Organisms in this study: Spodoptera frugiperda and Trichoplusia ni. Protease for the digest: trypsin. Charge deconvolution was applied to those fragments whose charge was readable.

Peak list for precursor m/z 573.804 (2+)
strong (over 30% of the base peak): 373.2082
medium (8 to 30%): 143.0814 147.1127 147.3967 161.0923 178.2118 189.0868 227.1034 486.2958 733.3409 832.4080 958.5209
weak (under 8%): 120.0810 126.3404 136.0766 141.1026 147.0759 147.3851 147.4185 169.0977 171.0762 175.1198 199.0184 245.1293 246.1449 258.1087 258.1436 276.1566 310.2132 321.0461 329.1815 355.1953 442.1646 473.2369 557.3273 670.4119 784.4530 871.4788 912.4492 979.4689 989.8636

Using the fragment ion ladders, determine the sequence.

Precursor m/z 573.804 at 2+ works out to 1145.593 Da neutral mass.

Reading from the C-terminal end, the y series starts at water plus a proton (19.018):
y1 147.1127: +128.0949 = K
y2 276.1566: +129.0439 = E
y3 373.2082: +97.0516 = P
y4 486.2958: +113.0876 = L/I
y5 557.3273: +71.0315 = A
y6 670.4119: +113.0846 = L/I
y7 784.4530: +114.0411 = N
y8 871.4788: +87.0258 = S
y9 958.5209: +87.0421 = S
Gap between the last y ion and the whole peptide (MH+): 188.08 = possibly G + M, or S + T

So far the sequence reads [188.08 Da]SSNLALPEK, with masses in place of the unread parts. Each L may be isoleucine.

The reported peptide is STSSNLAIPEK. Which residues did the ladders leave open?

The gap of 188.08 is ST, calculated 188.080.
Its calculated mass is 1145.593 Da, and the precursor gives 1145.593.

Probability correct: 99%
Peak identities: {"y3": 373.2082, "y9": 958.5209, "a2": 161.0923, "y1": 147.1127, "int PE": 227.1034, "b2": 189.0868, "y4": 486.2958, "y8": 871.4788, "y5": 557.3273, "b2-H2O": 171.0762, "y6": 670.4119, "b3-H2O": 258.1087, "y7": 784.4530, "y2-H2O": 258.1436, "y3-H2O": 355.1953, "y2": 276.1566}